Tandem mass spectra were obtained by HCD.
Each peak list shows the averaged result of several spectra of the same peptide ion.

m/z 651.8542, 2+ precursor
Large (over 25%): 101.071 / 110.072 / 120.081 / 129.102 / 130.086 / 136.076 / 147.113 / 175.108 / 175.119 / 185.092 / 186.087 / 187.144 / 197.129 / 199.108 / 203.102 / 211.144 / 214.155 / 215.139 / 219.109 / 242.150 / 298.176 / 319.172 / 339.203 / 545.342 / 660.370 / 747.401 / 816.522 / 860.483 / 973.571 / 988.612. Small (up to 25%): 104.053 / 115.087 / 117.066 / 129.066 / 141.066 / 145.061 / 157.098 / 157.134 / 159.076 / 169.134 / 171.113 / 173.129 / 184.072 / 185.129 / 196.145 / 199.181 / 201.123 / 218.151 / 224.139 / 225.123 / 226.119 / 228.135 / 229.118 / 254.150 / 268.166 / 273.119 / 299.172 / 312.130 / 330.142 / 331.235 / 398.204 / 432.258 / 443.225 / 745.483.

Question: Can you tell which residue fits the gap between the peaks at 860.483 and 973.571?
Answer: Spacing 113.088 -> leucine or isoleucine (L/I), residue mass 113.084.

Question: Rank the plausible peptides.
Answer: GSGQLLSDLLSGR
Certainty: 99%

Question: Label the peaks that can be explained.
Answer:
immonium Q 101.071
a2 117.066
b2 145.061
y1 175.119
b3-H2O 184.072
SGQ internal 273.119
GQL internal 299.172
b4-H2O 312.130
y3 319.172
b4 330.142
y4 432.258
b5 443.225
y5 545.342
y6 660.370
y7 747.401
y8 860.483
y9 973.571

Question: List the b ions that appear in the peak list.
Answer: b2, b4 and b5.